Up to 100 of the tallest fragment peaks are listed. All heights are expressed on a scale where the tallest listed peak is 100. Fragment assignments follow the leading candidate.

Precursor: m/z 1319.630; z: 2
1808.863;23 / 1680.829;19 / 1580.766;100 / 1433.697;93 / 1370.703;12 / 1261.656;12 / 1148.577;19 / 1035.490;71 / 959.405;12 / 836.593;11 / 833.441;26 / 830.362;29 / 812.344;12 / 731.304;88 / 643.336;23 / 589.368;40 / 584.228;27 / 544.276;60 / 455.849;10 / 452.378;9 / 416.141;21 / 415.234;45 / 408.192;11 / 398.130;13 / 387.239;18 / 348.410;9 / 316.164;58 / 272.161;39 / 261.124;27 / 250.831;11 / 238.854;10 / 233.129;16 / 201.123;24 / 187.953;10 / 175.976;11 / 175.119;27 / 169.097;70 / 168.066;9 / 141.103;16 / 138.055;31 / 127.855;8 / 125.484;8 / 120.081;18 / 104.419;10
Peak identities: 1580.766 -> y14, 1433.697 -> y13, 731.304 -> b8, 1035.490 -> y9, 169.097 -> int PA, 544.276 -> int PAFVE, 316.164 -> int PAF, 415.234 -> int PAFV, 589.368 -> y5, 830.362 -> b9, 584.228 -> b7, 175.119 -> y1, 833.441 -> y7, 201.123 -> int IS, 1808.863 -> y16, 416.141 -> b5, 1148.577 -> y10, 120.081 -> immonium F, 141.103 -> int PA-CO, 398.130 -> b5-H2O, 1261.656 -> y11, 812.344 -> b9-H2O, 959.405 -> b10
Peptide matches:
1) GADGDPAFVEVFN(+0.98)GLISDEDTLVTR: probable, 90%
Modifications: deamidation on N13
Theoretical neutral mass: 2637.2446 Da
Intensity explained: 74%
Backbone bonds with an ion: 13 of 24
Source protein: Flagellar attachment zone protein 1 conserved domain-containing protein (1F7.250, Q586D0)
Organism: Trypanosoma brucei
Observed mass: 2637.245 Da
Residues the ladder does not order: G1-D5, P6-A7, N13-G14, S17-D18, E19-D20, T21-T24

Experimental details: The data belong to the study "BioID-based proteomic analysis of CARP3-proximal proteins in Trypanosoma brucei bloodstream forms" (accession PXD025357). The sample derives from Trypanosoma brucei. Experimental condition: material: cells; time: bloodstream form. The sample was digested using trypsin. Source instrument: Q Exactive. Fragment m/z values are singly charged equivalents where a charge could be assigned, and as recorded otherwise.